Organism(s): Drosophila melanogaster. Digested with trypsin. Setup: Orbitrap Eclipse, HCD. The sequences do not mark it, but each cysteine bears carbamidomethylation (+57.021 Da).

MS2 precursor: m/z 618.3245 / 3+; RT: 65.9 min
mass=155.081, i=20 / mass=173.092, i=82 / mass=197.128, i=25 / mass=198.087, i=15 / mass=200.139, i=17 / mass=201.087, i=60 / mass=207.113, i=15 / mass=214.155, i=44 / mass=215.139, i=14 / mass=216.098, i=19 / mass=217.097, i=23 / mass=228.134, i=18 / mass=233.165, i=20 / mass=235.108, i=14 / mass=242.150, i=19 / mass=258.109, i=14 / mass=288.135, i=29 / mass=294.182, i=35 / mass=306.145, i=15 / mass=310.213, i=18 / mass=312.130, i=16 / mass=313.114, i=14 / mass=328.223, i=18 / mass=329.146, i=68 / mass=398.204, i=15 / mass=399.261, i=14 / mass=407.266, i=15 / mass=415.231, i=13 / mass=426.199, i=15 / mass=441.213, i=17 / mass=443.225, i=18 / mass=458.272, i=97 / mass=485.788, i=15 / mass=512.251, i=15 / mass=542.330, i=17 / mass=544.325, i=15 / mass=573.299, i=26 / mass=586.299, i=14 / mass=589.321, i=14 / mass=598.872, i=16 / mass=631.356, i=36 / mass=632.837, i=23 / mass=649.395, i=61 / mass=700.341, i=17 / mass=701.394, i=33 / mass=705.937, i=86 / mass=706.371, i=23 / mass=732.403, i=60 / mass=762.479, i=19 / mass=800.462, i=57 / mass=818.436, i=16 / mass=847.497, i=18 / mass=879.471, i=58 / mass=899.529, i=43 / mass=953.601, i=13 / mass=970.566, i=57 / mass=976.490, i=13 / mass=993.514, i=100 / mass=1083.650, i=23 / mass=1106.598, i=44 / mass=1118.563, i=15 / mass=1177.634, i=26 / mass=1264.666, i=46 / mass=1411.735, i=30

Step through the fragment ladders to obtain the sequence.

The precursor's neutral mass is 1851.952 Da, given m/z 618.3245 and charge 3+.

y series, C-terminal residue first, counted from water plus a proton (19.018):
y2 294.182: +275.164 = possibly F + K (order not shown)
y3 407.266: +113.084 = L/I
y4 544.325: +137.059 = H
y5 631.356: +87.031 = S
y6 732.403: +101.047 = T
y7 879.471: +147.068 = F
y8 993.514: +114.043 = N
y9 1106.598: +113.084 = L/I
y10 1177.634: +71.036 = A
y11 1264.666: +87.032 = S
y12 1411.735: +147.069 = F
MH+ minus the last y ion: 441.22 = an unread stretch

With a proton (1.007) as the starting point, the b ladder from the N-terminus reads:
b2 201.087: +200.080 = possibly A + E (order not shown)
b3 329.146: +128.059 = Q

From b 329.146, y 1411.735 and the neutral mass: 113.09 = L/I

Result: <200.080>QLFSALNFTSHL<275.164>, incomplete where a mass is shown. Read L as L or I.

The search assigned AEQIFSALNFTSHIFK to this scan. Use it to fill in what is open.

AE weighs 200.080, for the gap of 200.080.
FK weighs 275.163, for the gap of 275.164.
Total: 1851.952 Da calculated, 1851.952 Da from the precursor.

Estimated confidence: very strong
Ions assigned: 294.18 y2 | 407.27 y3 | 544.33 y4 | 631.36 y5 | 732.40 y6 | 879.47 y7 | 993.51 y8 | 1106.60 y9 | 1177.63 y10 | 589.32 y10^2 | 1264.67 y11 | 632.84 y11^2 | 1411.74 y12 | 706.37 y12^2 | 201.09 b2 | 329.15 b3 | 976.49 y8-NH3 | 818.44 y14-NH3^2 | 173.09 a2 | 200.14 internal LN-CO | 207.11 internal FS-CO | 214.16 internal QI-CO | 217.10 internal FS-H2O | 228.13 internal LN | 235.11 internal FS | 242.15 internal QI | 258.11 internal EQ | 288.14 internal FSA-H2O | 306.15 internal FSA
Probably mixed in: GGTNIITLLAVVKDPVSR (3+, m/z 618.37): 216.10 b3 | 443.23 b5 | 458.27 y4 | 573.30 y5 | 701.39 y6 | 800.46 y7 | 899.53 y8 | 970.57 y9 | 1083.65 y10